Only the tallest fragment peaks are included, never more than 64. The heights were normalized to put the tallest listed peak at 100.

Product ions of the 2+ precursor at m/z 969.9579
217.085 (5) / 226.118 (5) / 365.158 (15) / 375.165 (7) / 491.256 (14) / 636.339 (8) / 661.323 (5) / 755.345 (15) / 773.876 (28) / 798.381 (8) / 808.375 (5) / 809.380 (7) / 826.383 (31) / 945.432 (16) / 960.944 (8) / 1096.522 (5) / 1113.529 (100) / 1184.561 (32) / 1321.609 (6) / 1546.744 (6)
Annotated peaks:
491.256: y4
945.432: y8
1113.529: y10
1184.561: y11
1321.609: y12
661.323: y12(2+)
1546.744: y14
773.876: y14(2+)
809.380: y15(2+)
755.345: b7
826.383: b8
1096.522: y10-NH3
375.165: b4-H2O
808.375: b8-H2O
960.944: prec-H2O(2+)
226.118: PQ internal
Call: YGTAPQHAPAPQNDTSQR (fairly confident, 90%)
Calculated monoisotopic mass: 1937.8980 Da
Intensity explained: 89%
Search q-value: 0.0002
Organism: Frankia alni
Observed mass: 1937.901 Da
Order taken from the database: Y1-T3, P5-Q6, P9-A10, P11-D14, T15-R18

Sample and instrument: Derived from Frankia alni ACN14a. Proteolysis was carried out with trypsin. MS used: Q Exactive.